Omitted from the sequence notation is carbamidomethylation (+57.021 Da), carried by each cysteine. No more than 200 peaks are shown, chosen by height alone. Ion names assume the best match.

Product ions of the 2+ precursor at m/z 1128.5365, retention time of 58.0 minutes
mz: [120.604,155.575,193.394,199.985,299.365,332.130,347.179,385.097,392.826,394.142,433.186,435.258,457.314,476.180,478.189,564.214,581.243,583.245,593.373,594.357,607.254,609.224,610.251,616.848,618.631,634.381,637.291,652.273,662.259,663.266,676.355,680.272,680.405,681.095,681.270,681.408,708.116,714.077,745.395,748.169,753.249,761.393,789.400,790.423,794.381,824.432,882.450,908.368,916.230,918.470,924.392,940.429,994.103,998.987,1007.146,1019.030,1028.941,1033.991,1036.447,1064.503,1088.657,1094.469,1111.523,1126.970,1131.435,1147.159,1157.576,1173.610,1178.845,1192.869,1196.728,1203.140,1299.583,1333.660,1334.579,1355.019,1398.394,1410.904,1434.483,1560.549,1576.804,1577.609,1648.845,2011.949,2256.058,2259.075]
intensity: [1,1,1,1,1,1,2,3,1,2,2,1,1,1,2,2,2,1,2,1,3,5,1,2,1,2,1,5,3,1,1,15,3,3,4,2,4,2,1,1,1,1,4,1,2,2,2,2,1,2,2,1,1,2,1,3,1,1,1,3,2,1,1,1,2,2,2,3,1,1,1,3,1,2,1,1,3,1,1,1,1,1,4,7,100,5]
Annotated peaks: y5 593.373 | y6 +S 680.405 | y13 1576.804 | y14^2 +A 824.432 | b6 680.272 | b6-H2O 662.259 | b6-H2O iso1 663.266 | b6 iso1 681.270 | y6 iso1 681.408
Assignment: GWSDYAPEQWLNESVFSIK, 60%; alternatively none of these, 40%

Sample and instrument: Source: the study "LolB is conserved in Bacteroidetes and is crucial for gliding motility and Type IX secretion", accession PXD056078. Sample from Flavobacterium johnsoniae. Digestion of the proteins employed trypsin. The instrument used was timsTOF Pro.